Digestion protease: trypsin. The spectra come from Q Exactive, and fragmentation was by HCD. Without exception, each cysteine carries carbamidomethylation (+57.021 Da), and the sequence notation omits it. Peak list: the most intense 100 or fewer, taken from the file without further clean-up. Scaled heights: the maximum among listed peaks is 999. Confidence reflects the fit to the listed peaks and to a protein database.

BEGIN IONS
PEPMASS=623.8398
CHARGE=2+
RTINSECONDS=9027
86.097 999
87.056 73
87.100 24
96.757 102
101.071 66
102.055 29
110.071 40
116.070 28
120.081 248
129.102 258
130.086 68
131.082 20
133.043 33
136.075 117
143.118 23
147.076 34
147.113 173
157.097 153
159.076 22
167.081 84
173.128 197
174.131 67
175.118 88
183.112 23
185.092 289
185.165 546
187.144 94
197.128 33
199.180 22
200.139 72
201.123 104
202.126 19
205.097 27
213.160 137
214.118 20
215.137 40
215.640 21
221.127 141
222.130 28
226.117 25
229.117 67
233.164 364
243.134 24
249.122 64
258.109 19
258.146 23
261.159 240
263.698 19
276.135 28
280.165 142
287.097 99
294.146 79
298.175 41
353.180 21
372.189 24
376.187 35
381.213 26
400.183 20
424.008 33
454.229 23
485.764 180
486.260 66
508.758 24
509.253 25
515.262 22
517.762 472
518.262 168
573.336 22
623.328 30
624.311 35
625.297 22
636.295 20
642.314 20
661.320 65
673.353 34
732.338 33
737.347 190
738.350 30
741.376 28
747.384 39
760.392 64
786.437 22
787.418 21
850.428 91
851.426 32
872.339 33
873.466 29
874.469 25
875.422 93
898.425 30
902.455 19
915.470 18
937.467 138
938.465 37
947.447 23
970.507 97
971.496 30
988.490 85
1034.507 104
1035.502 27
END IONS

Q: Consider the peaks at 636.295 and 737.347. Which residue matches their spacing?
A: The gap equals 101.052 and corresponds to threonine (T), which has a residue mass of 101.048.

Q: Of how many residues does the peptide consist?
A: It has 11 residues.

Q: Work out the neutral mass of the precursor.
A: First m/z − 1.00728, then × 2: 1245.665 Da.

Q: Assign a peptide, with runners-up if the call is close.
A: VLPSITNEVM[Oxidation]K
Certainty: 0.99

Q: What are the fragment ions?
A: 86.097 L/I immonium, 87.056 N immonium, 87.100 L/I immonium M+1, 102.055 E immonium, 129.102 y1-H2O, 130.086 y1-NH3, 147.113 y1, 185.165 a2, 213.160 b2, 276.135 y2-H2O, 280.165 int(LPS-H2O), 294.146 y2, 298.175 int(LPS), 376.187 y3-NH3, 485.764 y9-CH4SO^2, 508.758 y9-H2O^2, 509.253 y9-NH3^2, 517.762 y9^2, 518.262 y9^2 M+1, 636.295 y5, 673.353 y6-CH4SO, 737.347 y6, 738.350 y6 M+1, 786.437 y7-CH4SO, 850.428 y7, 851.426 y7 M+1, 873.466 y8-CH4SO, 874.469 y8-CH4SO M+1, 937.467 y8, 938.465 y8 M+1, 1034.507 y9, 1035.502 y9 M+1

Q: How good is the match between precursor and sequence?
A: theoretical_mz=623.8392; error=+0.9 ppm.

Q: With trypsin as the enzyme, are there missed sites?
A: It has none.

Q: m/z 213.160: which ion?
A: Ion b2 is the peak at m/z 213.160: the first 2 residues (VL), charge 1+.